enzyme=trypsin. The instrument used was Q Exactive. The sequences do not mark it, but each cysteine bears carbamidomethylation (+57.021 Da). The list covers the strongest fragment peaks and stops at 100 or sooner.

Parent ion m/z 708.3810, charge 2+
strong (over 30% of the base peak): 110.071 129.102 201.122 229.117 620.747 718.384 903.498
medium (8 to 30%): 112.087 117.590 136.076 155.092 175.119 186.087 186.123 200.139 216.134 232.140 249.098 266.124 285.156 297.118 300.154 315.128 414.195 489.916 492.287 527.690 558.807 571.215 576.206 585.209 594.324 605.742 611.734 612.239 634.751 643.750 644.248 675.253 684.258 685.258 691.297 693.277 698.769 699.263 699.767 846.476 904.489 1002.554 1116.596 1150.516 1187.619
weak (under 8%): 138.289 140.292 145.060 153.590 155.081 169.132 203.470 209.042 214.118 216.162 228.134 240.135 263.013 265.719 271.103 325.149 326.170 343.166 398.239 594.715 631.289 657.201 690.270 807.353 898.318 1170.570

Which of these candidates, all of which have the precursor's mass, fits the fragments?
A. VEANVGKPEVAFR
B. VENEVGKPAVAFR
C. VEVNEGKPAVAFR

A, that is, VEANVGKPEVAFR. Matched ions (b and y): 12 for A, 5 for B and 4 for C.

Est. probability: 99%
Fragment ions: imm R-17 (112.087) | y1 (175.119) | a2 (201.122) | b2 (229.117) | int. EAN-18 (297.118) | b3 (300.154) | int. EAN (315.128) | int. PEV (326.170) | b4 (414.195) | y4 (492.287) | y10^2 (558.807) | y11^2 (594.324) | y6 (718.384) | y7 (846.476) | y8 (903.498) | y9 (1002.554) | y10 (1116.596)